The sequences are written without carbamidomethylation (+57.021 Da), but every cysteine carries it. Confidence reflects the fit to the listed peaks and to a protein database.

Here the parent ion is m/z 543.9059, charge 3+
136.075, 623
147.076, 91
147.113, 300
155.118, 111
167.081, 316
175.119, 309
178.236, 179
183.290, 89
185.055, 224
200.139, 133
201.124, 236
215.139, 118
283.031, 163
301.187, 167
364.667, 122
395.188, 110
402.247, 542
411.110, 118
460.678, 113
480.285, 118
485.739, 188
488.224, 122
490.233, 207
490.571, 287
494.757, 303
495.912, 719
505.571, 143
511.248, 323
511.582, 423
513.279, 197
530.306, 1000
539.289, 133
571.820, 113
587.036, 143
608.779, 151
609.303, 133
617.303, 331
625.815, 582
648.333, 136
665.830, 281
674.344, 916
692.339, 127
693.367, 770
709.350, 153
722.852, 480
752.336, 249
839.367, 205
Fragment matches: imm Y = 136.075; y1 = 175.119; b2-H3PO4 = 185.055; b2 = 283.031; y3 = 402.247; p-H3PO4^3+ = 511.248; p-H3PO4^3+ iso1 = 511.582; y4-NH3 = 513.279; y4 = 530.306; y10-NH3^2+ = 617.303; y10^2+ = 625.815; y11-NH3^2+ = 665.830; y11^2+ = 674.344; y5 = 693.367; b8-H3PO4 = 839.367
Proposed peptide: DS(ph)PGRESQYQNLR [0.99]
PTMs: phosphorylation on S2; Monoisotopic mass: 1628.6944 Da; Share of listed intensity explained: 53%; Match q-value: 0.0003; Species: Mus musculus

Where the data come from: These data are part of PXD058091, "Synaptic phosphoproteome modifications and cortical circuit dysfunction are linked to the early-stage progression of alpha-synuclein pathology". The sample originates from Mus musculus. Sample conditions: strain: C57; material: sensorimotor cortex homogenate; treatment: alpha-synuclein preformed fibrils; time: 3 months post-injection; extract: phosphopeptide enrichment (PolyMAC). enzyme=trypsin. Recorded with HCD fragmentation (instrument: Orbitrap Fusion Lumos).